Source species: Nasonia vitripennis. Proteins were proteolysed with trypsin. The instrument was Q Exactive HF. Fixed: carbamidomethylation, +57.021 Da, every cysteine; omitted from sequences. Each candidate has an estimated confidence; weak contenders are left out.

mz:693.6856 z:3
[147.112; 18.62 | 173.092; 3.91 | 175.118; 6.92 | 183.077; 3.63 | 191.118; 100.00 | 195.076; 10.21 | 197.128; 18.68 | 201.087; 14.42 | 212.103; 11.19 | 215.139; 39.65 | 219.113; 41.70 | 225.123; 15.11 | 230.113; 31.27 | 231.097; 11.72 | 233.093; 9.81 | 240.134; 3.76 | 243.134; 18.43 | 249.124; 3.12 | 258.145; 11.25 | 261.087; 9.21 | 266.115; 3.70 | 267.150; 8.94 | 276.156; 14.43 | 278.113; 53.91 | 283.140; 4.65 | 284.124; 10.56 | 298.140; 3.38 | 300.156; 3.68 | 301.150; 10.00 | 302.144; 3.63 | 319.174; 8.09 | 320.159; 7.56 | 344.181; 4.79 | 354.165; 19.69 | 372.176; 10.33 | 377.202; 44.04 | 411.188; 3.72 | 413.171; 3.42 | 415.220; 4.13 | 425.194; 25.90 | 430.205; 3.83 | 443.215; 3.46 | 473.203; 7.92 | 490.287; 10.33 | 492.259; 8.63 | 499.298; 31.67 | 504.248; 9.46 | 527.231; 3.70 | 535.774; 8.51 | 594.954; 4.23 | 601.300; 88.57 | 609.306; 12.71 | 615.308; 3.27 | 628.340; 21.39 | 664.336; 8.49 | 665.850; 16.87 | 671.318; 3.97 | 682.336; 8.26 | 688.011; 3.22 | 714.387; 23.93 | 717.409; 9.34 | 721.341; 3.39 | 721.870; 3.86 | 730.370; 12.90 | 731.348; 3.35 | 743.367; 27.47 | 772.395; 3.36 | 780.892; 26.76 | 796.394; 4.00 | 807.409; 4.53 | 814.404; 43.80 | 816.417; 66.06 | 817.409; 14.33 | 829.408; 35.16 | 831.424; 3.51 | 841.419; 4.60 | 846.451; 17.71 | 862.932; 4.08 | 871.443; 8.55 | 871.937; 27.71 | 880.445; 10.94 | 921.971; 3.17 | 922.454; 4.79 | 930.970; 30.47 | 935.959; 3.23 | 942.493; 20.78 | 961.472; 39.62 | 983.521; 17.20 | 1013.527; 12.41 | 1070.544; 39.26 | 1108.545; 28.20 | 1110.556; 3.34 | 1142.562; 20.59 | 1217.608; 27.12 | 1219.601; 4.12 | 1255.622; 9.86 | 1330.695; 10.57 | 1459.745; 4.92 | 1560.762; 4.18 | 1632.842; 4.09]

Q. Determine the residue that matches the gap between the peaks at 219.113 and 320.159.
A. Subtraction gives 101.046, which matches the residue mass of threonine (T) (101.048).

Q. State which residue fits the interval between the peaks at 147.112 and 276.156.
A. A gap of 129.044 fits glutamate (E), residue mass 129.043.

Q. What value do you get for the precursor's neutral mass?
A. 2078.035 Da [(m/z − 1.00728) × 3].

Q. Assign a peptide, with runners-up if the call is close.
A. AFTQATELFSHENLITEK, probability 0.99

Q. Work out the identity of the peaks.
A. 147.112 = y1; 173.092 = internal-AT; 191.118 = a2; 197.128 = internal-IT-H2O; 212.103 = internal-TQ-H2O; 215.139 = internal-IT; 219.113 = b2; 230.113 = internal-TQ; 231.097 = internal-TE; 249.124 = internal-FT; 258.145 = y2-H2O; 276.156 = y2; 283.140 = internal-TQA-H2O; 301.150 = internal-TQA; 320.159 = b3; 344.181 = internal-TEL; 377.202 = y3; 415.220 = y7-NH3++; 430.205 = b4-H2O; 490.287 = y4; 492.259 = y8++; 535.774 = y9++; 609.306 = y10++; 665.850 = y11++; 688.011 = prec-NH3+++; 717.409 = y6; 721.870 = y12-NH3++; 730.370 = y12++; 772.395 = y13-NH3++; 780.892 = y13++; 807.409 = y14-H2O++; 816.417 = y14++; 846.451 = y7; 871.443 = y15-H2O++; 871.937 = y15-NH3++; 880.445 = y15++; 921.971 = y16-H2O++; 922.454 = y16-NH3++; 930.970 = y16++; 983.521 = y8; 1070.544 = y9; 1217.608 = y10; 1330.695 = y11; 1459.745 = y12; 1560.762 = y13
Apparently also in the isolation window: EIEALDLPPMEK [z=2] - 243.134 = b2; 372.176 = b3; 443.215 = b4; 504.248 = y4; 601.300 = y5; 671.318 = b6; 714.387 = y6; 829.408 = y7; 942.493 = y8; 1013.527 = y9